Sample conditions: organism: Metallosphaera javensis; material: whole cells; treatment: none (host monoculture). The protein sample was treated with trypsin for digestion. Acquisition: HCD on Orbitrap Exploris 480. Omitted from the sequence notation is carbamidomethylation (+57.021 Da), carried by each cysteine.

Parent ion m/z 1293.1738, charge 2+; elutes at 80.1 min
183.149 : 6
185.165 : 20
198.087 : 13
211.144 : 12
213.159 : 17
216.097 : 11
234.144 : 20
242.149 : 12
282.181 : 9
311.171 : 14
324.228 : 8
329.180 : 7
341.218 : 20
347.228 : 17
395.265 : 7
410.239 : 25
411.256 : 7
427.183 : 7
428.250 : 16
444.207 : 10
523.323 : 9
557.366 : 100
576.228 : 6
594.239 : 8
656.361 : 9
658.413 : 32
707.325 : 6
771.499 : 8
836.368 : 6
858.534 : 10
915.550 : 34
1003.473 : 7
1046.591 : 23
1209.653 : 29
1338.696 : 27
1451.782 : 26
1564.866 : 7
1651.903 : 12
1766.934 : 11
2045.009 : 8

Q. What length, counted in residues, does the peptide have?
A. 23 amino acid residues.

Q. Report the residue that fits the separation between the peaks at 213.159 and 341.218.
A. Subtraction gives 128.059, which matches the residue mass of glutamine (Q) (128.059).

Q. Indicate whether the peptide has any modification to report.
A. No, nothing to report.

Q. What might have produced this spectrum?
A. VLQSIDYDSLLEYMGSLTPLLSK
Reliability: confident
Other contenders: -

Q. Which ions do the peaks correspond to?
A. 234.14 = y2 | 347.23 = y3 | 557.37 = y5 | 658.41 = y6 | 771.50 = y7 | 858.53 = y8 | 915.55 = y9 | 1046.59 = y10 | 1209.65 = y11 | 1338.70 = y12 | 1451.78 = y13 | 1564.87 = y14 | 1651.90 = y15 | 1766.93 = y16 | 2045.01 = y18 | 213.16 = b2 | 341.22 = b3 | 428.25 = b4 | 656.36 = b6 | 410.24 = b4-18 | 523.32 = b5-18 | 1003.47 = b9-18 | 185.17 = a2 | 183.15 = int(PL-28) | 198.09 = int(QS-18) | 211.14 = int(PL) | 216.10 = int(QS) | 242.15 = int(LQ) | 311.17 = int(LQS-18) | 324.23 = int(PLL) | 329.18 = int(LQS) | 444.21 = int(QSID)